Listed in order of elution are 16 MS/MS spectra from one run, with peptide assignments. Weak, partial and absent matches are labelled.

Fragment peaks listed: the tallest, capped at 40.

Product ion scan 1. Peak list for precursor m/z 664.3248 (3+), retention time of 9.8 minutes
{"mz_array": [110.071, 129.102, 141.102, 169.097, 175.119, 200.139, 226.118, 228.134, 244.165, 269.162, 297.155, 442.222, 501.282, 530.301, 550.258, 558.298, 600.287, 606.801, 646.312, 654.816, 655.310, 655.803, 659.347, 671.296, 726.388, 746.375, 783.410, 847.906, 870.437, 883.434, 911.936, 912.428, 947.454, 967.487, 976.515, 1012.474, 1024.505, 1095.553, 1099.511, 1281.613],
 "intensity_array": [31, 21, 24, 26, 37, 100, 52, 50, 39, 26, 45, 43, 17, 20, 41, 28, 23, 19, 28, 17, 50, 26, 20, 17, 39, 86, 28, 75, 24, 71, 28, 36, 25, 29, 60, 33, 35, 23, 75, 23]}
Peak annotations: 175.119 -> y(1), 883.434 -> y(7), 442.222 -> y(7) 2+, 1012.474 -> y(8), 1099.511 -> y(9), 550.258 -> y(9) 2+, 297.155 -> b(4)-H2O, 659.347 -> b(7)-H2O
Sequence: GGSIKFSQSSQ(+0.98)SSQRYSR
Assignment confidence: likely

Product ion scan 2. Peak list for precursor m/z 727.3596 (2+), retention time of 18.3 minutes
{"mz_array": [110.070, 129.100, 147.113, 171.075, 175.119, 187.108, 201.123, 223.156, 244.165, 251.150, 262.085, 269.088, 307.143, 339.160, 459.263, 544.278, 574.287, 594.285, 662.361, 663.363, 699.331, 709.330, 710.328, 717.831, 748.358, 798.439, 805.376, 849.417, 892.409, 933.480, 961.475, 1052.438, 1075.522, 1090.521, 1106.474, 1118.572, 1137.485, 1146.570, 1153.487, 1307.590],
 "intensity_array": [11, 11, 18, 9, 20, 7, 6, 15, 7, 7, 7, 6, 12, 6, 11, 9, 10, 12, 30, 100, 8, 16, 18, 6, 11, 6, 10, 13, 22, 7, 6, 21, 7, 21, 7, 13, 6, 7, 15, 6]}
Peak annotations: 147.113 -> y(1), 307.143 -> y(2), 262.085 -> b(2), 1075.522 -> b(9), 1146.570 -> b(10), 129.100 -> y(1)-H2O, 1118.572 -> a(10)
Sequence: C(+57.02)TGYRPIINAC(+57.02)K via the M+1 peak
Assignment confidence: very likely
Cleavages seen: 4 of 11

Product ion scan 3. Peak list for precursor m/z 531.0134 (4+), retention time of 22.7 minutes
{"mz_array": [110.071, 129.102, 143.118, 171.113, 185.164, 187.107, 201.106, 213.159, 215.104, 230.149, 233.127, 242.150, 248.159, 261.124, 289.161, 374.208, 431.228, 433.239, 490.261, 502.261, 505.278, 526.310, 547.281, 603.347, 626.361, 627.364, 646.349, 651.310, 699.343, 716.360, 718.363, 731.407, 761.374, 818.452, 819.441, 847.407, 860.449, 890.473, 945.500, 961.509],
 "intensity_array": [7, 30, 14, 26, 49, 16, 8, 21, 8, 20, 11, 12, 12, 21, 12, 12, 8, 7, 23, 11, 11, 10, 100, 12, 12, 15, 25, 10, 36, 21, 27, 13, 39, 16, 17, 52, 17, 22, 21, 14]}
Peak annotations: 699.343 -> y(5), 651.310 -> y(10) 2+, 201.106 -> a(2), 110.071 -> imm H
Sequence: PMQGVAHVSVC(+57.02)QKPYTYR
Assignment confidence: toss-up

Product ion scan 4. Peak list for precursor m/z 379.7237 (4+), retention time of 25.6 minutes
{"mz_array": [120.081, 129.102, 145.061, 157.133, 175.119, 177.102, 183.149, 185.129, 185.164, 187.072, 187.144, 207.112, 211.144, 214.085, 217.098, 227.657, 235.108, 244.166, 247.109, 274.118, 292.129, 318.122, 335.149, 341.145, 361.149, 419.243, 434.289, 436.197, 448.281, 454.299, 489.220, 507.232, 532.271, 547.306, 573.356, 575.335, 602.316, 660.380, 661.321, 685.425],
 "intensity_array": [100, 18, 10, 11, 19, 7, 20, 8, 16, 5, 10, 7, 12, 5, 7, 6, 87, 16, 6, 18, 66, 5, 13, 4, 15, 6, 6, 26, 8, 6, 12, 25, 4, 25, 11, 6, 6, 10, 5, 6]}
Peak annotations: 175.119 -> y(1), 335.149 -> y(2), 436.197 -> y(3), 507.232 -> y(4), 685.425 -> b(6), 448.281 -> b(8) 2+, 318.122 -> y(2)-NH3, 489.220 -> y(4)-H2O, 211.144 -> b(2)-NH3
Sequence: KVDLTKPLIATC(+57.02)R via the M+1 peak
Assignment confidence: near certain
Cleavages seen: 6 of 12

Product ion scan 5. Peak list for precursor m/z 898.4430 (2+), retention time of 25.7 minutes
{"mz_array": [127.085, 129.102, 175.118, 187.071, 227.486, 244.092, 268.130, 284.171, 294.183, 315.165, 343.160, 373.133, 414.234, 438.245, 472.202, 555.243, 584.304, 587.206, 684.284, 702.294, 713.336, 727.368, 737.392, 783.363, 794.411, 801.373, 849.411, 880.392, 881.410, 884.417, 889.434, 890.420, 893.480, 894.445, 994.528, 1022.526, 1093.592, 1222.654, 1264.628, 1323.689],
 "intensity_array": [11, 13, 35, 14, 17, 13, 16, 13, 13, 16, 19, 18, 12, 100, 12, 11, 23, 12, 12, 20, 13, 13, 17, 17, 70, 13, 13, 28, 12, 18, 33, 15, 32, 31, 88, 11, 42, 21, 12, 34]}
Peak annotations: 284.171 -> y(2), 438.245 -> y(4), 737.392 -> y(7), 794.411 -> y(8), 893.480 -> y(9), 994.528 -> y(10), 1093.592 -> y(11), 1323.689 -> y(13), 343.160 -> b(4), 472.202 -> b(5), 702.294 -> b(7), 555.243 -> b(6)-H2O, 684.284 -> b(7)-H2O, 129.102 -> a(2), 315.165 -> a(4), 889.434 -> parent-NH3 2+, 187.071 -> int(GE), 244.092 -> int(GGE), 373.133 -> int(GGEE)
Sequence: VGGEETEVTVGGLEPGHK via the M+1 peak
Assignment confidence: near certain
Cleavages seen: 9 of 17

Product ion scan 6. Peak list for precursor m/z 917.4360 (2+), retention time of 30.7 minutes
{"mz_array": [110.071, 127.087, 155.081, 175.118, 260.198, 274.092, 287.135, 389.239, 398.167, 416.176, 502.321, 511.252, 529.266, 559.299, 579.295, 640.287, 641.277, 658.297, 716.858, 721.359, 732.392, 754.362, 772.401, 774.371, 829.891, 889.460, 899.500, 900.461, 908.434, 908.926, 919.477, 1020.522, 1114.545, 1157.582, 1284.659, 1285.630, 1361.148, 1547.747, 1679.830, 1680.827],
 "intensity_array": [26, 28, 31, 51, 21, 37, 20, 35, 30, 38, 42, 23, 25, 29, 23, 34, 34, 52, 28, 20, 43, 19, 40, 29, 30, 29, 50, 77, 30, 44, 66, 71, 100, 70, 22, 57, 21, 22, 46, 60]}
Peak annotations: 175.118 -> y(1), 559.299 -> y(5), 772.401 -> y(7), 919.477 -> y(8), 1020.522 -> y(9), 1157.582 -> y(10), 579.295 -> y(10) 2+, 1285.630 -> y(11), 716.858 -> y(12) 2+, 1547.747 -> y(13), 774.371 -> y(13) 2+, 287.135 -> b(3), 829.891 -> y(14)-NH3 2+, 908.434 -> parent-H2O 2+, 908.926 -> parent-NH3 2+, 110.071 -> imm H
Sequence: SAQN(+0.98)FQHTFNVQAANR
Assignment confidence: near certain
Cleavages seen: 9 of 15

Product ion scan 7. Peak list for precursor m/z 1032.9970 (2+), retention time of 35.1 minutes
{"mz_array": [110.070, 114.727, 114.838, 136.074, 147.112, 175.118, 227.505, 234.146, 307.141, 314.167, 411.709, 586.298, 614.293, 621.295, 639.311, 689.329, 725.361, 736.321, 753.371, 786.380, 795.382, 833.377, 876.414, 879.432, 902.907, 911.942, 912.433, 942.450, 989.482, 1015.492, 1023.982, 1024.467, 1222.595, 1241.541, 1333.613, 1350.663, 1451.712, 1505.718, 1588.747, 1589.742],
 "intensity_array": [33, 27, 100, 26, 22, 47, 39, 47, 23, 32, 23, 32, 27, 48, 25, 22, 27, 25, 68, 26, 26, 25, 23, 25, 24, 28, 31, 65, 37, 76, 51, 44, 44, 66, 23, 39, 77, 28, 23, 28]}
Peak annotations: 147.112 -> y(1), 234.146 -> y(2), 1222.595 -> y(10), 1350.663 -> y(11), 1451.712 -> y(12), 1588.747 -> y(13), 876.414 -> y(14) 2+, 911.942 -> y(15) 2+, 314.167 -> b(3), 614.293 -> b(5), 1505.718 -> b(13), 753.371 -> b(13) 2+, 1333.613 -> y(11)-NH3, 786.380 -> y(13)-NH3 2+, 586.298 -> a(5), 1023.982 -> parent-H2O 2+, 1024.467 -> parent-NH3 2+, 110.070 -> imm H, 136.074 -> imm Y, 1589.742 -> y(13) M+1
Sequence: LEAYHTQTTPLVEYYSK, carrying a sodium ion in place of a proton (+21.982 Da) at an undetermined site
Assignment confidence: very likely

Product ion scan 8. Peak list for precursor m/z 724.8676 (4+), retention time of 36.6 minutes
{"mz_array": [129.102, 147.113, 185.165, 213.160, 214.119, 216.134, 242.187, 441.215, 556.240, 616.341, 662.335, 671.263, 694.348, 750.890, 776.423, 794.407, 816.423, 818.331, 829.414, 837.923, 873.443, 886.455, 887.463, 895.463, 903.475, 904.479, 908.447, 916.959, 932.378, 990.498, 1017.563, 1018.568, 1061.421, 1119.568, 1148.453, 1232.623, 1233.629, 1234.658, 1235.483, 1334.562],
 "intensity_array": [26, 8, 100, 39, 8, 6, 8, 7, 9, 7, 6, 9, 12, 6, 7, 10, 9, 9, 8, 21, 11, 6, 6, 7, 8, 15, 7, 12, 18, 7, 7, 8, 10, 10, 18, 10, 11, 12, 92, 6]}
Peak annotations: 616.341 -> y(6), 694.348 -> y(12) 2+, 750.890 -> y(13) 2+, 794.407 -> y(14) 2+, 837.923 -> y(15) 2+, 873.443 -> y(16) 2+, 916.959 -> y(17) 2+, 242.187 -> b(2), 829.414 -> y(15)-NH3 2+, 908.447 -> y(17)-NH3 2+
Sequence: LKPTMSFSATSASSLAR(+0.98)EEREPSISGR
Assignment confidence: long shot

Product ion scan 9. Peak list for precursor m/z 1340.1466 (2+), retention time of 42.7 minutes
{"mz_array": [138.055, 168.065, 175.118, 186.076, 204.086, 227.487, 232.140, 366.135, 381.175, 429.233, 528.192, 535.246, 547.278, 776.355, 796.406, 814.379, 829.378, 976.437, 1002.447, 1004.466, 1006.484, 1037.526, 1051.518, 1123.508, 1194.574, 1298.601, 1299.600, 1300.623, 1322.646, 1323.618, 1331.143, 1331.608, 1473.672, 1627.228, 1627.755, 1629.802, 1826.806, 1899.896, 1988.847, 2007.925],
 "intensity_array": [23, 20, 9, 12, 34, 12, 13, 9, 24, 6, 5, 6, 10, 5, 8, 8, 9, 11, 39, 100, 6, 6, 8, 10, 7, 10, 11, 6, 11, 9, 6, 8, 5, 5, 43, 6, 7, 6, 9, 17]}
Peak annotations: 175.118 -> y(1), 232.140 -> y(2), 547.278 -> y(5), 776.355 -> y(7), 1002.447 -> y(9), 1473.672 -> y(14), 1627.755 -> y(16), 814.379 -> y(16) 2+, 2007.925 -> y(20), 1004.466 -> y(20) 2+, 429.233 -> b(4), 1051.518 -> b(10), 1331.143 -> parent-NH3 2+, 381.175 -> int(EPPG), 535.246 -> int(PPGEPG)
Sequence: LLDSLEPPGEPGPSSSIPENDTVDGR via the M+1 peak
Assignment confidence: very likely
Cleavages seen: 9 of 25

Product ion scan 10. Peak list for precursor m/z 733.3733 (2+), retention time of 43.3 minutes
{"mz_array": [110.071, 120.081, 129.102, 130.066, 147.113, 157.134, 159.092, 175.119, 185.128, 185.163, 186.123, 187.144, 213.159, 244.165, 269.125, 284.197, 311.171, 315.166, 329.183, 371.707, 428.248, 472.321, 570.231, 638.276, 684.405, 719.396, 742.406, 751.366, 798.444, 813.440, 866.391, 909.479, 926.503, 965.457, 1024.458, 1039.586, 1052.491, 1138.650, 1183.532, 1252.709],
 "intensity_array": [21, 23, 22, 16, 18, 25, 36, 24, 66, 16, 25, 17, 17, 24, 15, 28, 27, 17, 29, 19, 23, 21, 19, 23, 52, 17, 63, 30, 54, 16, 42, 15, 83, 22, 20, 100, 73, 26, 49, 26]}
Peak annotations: no ion series assigned
Sequence: no confident match

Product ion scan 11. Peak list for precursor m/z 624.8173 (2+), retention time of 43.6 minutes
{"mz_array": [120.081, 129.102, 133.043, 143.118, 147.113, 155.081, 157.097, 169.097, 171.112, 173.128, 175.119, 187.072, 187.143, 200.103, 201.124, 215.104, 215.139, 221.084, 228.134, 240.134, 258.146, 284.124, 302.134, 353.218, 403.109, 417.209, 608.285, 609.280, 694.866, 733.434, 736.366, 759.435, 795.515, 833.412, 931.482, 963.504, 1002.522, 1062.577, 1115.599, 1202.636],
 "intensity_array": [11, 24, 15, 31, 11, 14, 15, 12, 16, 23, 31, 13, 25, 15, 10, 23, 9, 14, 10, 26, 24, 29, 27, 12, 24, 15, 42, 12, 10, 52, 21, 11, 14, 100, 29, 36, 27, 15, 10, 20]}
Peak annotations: 175.119 -> y(1), 736.366 -> y(6), 833.412 -> y(7), 417.209 -> y(7) 2+, 215.104 -> b(2), 302.134 -> b(3), 284.124 -> b(3)-H2O, 120.081 -> imm F
Sequence: VDSIPGLEFDR via the M+1 peak
Assignment confidence: very likely
Cleavages seen: 5 of 10

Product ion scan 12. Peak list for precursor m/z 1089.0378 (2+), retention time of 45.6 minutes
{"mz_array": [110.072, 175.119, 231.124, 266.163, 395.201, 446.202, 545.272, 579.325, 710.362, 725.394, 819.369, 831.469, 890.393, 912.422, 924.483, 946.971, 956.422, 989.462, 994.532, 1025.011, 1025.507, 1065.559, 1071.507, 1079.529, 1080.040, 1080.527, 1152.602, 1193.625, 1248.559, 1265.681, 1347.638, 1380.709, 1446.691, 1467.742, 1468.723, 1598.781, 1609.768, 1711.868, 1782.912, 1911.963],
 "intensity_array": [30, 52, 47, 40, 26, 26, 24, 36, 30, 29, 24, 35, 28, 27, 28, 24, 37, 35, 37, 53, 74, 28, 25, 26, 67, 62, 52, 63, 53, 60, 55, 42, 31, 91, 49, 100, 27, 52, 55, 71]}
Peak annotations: 175.119 -> y(1), 819.369 -> y(8), 890.393 -> y(9), 989.462 -> y(10), 1248.559 -> y(12), 1347.638 -> y(13), 1446.691 -> y(14), 1609.768 -> y(15), 1071.507 -> b(11)-NH3, 1079.529 -> parent-H2O 2+, 446.202 -> int(PGGAY), 545.272 -> int(PGGAYV), 1080.040 -> parent-H2O 2+ M+1
Sequence: GLNPGGAYVVC(+57.02)VVAANDAGESR via the M+1 peak
Assignment confidence: very likely
Cleavages seen: 8 of 21

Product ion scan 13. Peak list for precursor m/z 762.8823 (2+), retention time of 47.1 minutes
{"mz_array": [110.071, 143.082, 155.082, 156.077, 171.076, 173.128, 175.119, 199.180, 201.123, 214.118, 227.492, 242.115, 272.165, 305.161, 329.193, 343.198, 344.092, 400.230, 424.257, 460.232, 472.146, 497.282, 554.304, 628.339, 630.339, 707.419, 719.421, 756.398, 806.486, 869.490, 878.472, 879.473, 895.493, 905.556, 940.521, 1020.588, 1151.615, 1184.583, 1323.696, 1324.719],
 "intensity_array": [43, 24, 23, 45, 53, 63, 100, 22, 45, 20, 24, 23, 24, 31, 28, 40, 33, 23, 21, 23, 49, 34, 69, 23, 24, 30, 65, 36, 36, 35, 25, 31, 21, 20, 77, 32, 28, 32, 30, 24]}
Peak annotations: 175.119 -> y(1), 628.339 -> y(5), 756.398 -> y(6), 869.490 -> y(7), 940.521 -> y(8), 344.092 -> b(3), 472.146 -> b(4)
Sequence: C(+39.99)AEQIALQNPELR
Assignment confidence: likely

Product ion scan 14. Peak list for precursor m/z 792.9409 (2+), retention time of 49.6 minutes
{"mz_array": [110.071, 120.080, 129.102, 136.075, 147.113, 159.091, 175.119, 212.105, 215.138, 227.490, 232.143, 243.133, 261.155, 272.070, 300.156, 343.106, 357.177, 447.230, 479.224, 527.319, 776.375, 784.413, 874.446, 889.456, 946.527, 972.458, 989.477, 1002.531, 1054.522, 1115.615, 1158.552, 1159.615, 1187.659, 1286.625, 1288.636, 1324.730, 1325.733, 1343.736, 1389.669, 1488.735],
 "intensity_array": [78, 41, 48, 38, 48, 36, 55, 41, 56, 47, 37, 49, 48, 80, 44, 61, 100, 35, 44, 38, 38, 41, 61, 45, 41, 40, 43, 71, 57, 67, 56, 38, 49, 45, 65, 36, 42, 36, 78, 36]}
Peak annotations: 147.113 -> y(1), 261.155 -> y(2), 776.375 -> y(6), 889.456 -> y(7), 1002.531 -> y(8), 1115.615 -> y(9), 243.133 -> b(2), 357.177 -> b(3), 946.527 -> b(8), 1187.659 -> b(10), 1324.730 -> b(11), 129.102 -> y(1)-H2O, 1325.733 -> y(11)-NH3, 215.138 -> a(2), 784.413 -> parent-NH3 2+, 110.071 -> imm H
Sequence: LENLLLLDLQHNK and a sodium ion in place of a proton (+21.982 Da), position not fixed by the fragments
Assignment confidence: very likely

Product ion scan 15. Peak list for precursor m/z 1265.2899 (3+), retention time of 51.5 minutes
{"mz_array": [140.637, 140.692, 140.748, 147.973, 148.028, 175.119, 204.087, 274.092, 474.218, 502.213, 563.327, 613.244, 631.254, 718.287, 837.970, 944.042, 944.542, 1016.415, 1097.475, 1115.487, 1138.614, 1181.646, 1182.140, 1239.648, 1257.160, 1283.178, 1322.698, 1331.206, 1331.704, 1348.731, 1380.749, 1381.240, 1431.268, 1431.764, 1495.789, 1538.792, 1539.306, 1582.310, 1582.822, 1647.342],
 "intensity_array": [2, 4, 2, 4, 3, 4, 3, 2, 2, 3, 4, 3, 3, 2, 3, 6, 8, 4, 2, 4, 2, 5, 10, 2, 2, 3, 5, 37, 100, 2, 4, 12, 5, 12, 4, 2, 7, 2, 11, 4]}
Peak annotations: 175.119 -> y(1), 1348.731 -> y(13), 837.970 -> y(16) 2+, 944.042 -> y(18) 2+, 1181.646 -> y(23) 2+, 1331.206 -> y(26) 2+, 1380.749 -> y(27) 2+, 1431.268 -> y(28) 2+, 1538.792 -> y(30) 2+, 1582.310 -> y(31) 2+, 502.213 -> b(5), 631.254 -> b(6), 718.287 -> b(7), 1331.704 -> y(13)-NH3, 1322.698 -> y(26)-NH3 2+, 613.244 -> b(6)-H2O, 1016.415 -> b(10)-H2O, 1115.487 -> b(11)-H2O, 474.218 -> a(5), 944.542 -> y(18) 2+ M+1, 1182.140 -> y(23) 2+ M+1, 1381.240 -> y(27) 2+ M+1, 1431.764 -> y(28) 2+ M+1, 1539.306 -> y(30) 2+ M+1
Sequence: TDN(+0.98)GLESSQTVPSDSTATDIVGLRPGTSYQVAVSALR
Assignment confidence: likely

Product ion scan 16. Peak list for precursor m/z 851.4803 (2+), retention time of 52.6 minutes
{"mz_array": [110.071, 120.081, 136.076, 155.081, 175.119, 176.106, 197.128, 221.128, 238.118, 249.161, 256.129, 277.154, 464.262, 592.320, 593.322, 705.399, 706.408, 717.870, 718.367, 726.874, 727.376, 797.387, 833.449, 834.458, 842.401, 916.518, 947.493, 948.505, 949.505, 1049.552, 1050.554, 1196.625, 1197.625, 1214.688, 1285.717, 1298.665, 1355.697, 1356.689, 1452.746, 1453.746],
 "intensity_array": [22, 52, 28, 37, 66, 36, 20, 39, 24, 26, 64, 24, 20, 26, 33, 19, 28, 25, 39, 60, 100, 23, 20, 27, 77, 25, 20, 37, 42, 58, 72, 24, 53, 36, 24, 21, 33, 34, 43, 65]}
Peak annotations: 175.119 -> y(1), 916.518 -> y(8), 1214.688 -> y(11), 1285.717 -> y(12)
Sequence: TTLTAGQIQQLLASTR
Assignment confidence: likely

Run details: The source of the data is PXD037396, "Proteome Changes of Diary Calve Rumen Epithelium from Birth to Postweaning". The sample was prepared from Bos taurus. Sample conditions: strain: Holstein; material: rumen epithelium. The peptides result from digestion with trypsin. Run on Q Exactive HF, fragmented with HCD.